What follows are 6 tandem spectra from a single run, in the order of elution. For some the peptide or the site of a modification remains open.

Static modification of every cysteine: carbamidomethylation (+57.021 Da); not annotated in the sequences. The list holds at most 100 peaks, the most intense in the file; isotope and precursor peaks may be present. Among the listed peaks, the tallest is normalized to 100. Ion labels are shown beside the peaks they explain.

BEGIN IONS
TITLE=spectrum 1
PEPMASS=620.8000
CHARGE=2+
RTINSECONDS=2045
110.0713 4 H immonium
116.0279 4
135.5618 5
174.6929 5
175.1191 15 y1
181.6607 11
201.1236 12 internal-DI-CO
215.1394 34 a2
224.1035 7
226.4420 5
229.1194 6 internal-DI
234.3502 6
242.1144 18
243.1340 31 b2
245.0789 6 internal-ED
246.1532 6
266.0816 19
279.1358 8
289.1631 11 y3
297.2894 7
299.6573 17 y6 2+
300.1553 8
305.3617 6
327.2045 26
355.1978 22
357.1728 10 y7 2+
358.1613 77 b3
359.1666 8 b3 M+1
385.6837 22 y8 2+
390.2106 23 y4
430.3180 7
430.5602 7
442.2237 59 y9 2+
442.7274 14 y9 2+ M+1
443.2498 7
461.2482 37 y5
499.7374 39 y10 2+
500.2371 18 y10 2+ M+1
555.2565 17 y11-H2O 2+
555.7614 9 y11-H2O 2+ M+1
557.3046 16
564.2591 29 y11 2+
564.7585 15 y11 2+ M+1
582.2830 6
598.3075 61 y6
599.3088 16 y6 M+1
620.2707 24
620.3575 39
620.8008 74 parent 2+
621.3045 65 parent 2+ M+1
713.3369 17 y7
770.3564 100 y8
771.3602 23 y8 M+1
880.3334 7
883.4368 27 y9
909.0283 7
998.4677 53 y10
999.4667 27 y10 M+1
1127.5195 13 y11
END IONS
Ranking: {"LEDIGDHATGGR": "99%"}
Molecular formula: C50H81N17O20
Theoretical neutral mass: 1239.5844 Da
Precursor mass error: +0.9 ppm
Explained intensity: 78%

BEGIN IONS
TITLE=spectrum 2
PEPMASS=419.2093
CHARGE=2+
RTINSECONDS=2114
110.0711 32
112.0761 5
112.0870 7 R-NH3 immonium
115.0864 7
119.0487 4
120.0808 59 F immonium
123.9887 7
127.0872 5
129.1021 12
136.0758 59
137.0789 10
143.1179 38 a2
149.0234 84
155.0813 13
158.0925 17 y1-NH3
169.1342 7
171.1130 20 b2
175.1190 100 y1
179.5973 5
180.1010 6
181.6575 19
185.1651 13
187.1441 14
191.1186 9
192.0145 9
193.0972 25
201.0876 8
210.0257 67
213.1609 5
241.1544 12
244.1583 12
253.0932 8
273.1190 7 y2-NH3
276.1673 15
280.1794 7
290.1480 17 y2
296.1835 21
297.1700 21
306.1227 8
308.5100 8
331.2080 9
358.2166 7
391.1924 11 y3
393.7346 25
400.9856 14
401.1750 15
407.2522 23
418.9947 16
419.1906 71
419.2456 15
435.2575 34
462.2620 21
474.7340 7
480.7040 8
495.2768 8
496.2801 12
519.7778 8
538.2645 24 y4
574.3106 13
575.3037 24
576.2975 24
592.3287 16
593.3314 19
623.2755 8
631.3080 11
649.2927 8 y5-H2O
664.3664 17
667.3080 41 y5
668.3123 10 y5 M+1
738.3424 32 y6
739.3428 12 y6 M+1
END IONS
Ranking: {"VAEFTDR": "99%"}
Molecular formula: C36H56N10O13
Theoretical neutral mass: 836.4028 Da
Precursor mass error: +1.4 ppm
Explained intensity: 30%

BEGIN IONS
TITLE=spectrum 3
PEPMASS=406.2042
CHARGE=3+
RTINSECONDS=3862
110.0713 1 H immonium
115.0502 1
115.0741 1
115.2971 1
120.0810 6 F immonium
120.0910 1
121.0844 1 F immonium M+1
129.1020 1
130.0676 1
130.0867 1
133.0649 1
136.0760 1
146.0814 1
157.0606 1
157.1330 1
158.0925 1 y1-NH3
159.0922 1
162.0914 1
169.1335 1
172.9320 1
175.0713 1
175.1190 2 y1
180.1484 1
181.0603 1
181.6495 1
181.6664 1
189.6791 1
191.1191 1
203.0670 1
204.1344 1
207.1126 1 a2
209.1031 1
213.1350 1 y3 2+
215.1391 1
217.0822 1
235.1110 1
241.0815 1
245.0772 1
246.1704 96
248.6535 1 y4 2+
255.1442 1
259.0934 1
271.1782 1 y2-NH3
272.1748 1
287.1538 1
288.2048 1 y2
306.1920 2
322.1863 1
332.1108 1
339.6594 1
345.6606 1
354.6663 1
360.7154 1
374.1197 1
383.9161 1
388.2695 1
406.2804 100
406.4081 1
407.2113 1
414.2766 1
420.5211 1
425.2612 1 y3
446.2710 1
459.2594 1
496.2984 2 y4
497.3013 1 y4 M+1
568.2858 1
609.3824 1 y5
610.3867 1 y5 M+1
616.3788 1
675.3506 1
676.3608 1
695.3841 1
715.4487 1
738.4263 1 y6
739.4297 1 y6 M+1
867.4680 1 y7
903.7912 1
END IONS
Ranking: {"FSDEELAHLR": "90%"}
Molecular formula: C53H81N15O18
Theoretical neutral mass: 1215.5884 Da
Precursor mass error: +1.9 ppm
Explained intensity: 8%

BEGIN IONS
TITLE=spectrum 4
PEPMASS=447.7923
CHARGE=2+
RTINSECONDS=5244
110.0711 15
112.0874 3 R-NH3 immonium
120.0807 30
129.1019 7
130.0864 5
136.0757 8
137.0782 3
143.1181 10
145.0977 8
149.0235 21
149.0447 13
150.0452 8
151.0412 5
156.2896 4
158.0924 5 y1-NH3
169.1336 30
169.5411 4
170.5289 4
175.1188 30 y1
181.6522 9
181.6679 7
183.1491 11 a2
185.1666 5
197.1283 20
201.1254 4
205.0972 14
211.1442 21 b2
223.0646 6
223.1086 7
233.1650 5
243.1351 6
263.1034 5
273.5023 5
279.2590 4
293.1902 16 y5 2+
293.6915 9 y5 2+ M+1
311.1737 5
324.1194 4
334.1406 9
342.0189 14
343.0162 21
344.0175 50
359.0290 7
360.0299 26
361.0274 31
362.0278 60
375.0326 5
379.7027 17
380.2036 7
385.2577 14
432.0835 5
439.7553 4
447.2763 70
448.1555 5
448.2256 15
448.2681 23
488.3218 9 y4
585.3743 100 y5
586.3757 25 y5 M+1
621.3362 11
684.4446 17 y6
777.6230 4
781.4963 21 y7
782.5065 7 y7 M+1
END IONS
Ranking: {"IPVPSLLR": "99%"}
Molecular formula: C42H75N11O10
Theoretical neutral mass: 893.5698 Da
Precursor mass error: +0.2 ppm
Explained intensity: 29%

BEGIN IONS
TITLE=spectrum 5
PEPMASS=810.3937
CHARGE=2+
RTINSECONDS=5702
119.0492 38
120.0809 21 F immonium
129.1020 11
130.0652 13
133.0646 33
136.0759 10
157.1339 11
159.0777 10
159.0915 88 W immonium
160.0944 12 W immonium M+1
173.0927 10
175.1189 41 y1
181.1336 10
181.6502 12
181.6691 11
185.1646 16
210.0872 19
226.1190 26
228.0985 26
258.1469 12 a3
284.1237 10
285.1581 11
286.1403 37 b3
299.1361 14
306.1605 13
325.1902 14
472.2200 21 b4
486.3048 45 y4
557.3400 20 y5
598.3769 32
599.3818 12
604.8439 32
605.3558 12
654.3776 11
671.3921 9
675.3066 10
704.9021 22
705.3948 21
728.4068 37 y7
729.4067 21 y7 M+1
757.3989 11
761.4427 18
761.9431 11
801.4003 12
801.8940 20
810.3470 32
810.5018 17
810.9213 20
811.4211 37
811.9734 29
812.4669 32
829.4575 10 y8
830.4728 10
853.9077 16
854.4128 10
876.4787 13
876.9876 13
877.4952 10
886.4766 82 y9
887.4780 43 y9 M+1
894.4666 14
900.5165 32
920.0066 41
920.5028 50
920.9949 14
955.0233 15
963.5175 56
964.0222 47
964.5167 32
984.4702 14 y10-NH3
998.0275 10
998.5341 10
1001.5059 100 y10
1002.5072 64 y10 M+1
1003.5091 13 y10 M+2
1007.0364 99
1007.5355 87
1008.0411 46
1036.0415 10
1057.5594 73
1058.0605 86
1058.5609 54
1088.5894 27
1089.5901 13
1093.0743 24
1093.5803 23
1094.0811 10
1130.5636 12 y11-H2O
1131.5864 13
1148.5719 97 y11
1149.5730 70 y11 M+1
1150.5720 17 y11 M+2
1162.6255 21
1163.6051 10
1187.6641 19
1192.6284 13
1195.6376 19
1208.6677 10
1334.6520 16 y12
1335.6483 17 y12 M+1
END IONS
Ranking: {"DGLWFDGTGNAPLTR": "99%"}
Molecular formula: C72H106N20O23
Theoretical neutral mass: 1618.7740 Da
Precursor mass error: -0.7 ppm
Explained intensity: 34%

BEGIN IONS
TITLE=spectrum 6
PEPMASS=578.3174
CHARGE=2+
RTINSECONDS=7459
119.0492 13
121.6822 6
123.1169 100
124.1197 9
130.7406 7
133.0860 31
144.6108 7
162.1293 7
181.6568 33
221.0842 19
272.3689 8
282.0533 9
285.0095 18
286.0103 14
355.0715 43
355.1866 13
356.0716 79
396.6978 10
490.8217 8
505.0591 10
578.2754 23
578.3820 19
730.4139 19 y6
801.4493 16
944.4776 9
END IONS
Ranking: {"SPQLHLAAYR": "60%"}

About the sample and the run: Species of origin: Mycobacterium tuberculosis H37Rv. enzyme=trypsin. Spectra from Orbitrap Eclipse.